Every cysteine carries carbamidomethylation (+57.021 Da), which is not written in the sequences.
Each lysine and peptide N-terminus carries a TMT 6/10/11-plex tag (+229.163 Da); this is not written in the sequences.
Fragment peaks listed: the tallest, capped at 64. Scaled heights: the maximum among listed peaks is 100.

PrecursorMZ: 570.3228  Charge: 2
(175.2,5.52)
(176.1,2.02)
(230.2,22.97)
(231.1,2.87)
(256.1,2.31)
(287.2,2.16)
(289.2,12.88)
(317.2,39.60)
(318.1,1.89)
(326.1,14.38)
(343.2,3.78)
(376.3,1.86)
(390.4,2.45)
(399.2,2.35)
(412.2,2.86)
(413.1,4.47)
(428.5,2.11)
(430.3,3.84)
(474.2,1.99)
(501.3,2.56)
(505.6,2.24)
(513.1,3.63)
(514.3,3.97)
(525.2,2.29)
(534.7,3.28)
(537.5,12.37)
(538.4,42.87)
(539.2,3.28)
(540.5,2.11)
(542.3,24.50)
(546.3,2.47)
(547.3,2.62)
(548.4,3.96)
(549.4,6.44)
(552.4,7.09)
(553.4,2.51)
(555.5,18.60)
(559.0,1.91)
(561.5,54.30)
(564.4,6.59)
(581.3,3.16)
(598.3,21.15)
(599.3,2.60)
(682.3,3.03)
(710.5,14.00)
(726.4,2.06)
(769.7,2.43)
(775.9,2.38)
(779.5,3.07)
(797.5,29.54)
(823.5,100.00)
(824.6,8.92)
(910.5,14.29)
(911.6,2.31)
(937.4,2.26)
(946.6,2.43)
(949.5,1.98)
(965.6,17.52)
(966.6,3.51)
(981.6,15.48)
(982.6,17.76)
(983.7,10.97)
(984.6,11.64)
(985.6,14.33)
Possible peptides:
  SPQPASPAR (prob. 99%)
Modified residues: only the fixed ones | Calculated monoisotopic mass: 1138.6298 Da | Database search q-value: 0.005
Explained peaks: [(175.2, "y(1)"), (289.2, "a(1)"), (317.2, "b(1)"), (326.1, "y(3)-NH3"), (343.2, "y(3)"), (430.3, "y(4)"), (501.3, "y(5)"), (514.3, "a(3)"), (525.2, "b(3)-NH3"), (542.3, "b(3)"), (561.5, "parent-H2O^2+"), (581.3, "y(6)-NH3"), (598.3, "y(6)"), (599.3, "y(6) M+1"), (710.5, "b(5)"), (726.4, "y(7)"), (779.5, "b(6)-H2O"), (797.5, "b(6)"), (823.5, "y(8)"), (824.6, "y(8) M+1"), (965.6, "b(8)"), (966.6, "b(8) M+1")]

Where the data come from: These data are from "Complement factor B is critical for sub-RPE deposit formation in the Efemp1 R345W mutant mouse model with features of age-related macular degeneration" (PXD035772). Species of origin: Mus musculus. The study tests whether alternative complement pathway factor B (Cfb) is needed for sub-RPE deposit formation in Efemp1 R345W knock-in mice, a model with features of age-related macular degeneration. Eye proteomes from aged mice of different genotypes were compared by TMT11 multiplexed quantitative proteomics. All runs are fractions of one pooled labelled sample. Proteins were proteolysed with trypsin. MS2 spectra: CID, acquired on Orbitrap Fusion Lumos. Fragments were measured at unit resolution, so match them within 0.5 m/z.